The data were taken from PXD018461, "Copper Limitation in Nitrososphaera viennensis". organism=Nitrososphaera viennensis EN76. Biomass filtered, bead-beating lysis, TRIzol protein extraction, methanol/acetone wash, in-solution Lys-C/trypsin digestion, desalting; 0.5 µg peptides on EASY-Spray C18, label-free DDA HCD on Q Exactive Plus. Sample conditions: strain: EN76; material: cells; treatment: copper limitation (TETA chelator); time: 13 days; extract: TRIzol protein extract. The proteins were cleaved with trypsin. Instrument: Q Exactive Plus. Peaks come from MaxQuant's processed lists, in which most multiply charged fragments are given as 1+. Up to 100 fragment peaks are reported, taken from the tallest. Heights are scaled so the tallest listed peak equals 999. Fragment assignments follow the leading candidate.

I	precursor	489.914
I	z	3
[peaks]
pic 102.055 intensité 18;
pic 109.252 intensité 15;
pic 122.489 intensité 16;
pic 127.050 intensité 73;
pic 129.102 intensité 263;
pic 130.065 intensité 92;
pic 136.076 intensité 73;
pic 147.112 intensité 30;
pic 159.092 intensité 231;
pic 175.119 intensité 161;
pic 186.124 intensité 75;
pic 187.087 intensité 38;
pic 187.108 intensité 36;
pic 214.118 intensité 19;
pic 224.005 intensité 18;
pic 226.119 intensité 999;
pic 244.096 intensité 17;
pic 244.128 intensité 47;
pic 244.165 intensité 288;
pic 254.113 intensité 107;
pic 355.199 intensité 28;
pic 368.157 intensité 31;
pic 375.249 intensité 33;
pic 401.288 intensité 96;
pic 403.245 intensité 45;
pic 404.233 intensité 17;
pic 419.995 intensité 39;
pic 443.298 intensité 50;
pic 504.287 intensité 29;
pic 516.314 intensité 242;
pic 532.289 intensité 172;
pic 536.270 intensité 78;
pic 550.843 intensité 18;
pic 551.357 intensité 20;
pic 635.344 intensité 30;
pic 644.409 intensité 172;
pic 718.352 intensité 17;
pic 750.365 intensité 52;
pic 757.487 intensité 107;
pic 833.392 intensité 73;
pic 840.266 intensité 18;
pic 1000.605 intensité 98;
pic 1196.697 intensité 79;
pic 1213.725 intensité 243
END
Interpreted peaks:
y(1) +K 147.112
y(2) +P 244.165
y(3)^2 +E 187.108
y(4) +Y 536.270
y(5) +V 635.344
y(6) +D 750.365
b(3) +RFV 403.245
b(4) +E 532.289
b(6) +WD 833.392
y(1)-H2O 129.102
y(3)-H2O 355.199
a(3) 375.249
E immonium 102.055
Y immonium 136.076
W immonium 159.092
Proposed sequence: RFVEWDVYEPK (very high, 99%)
Mods: none
Elemental formula: C70H98N16O19
Species: Nitrososphaera viennensis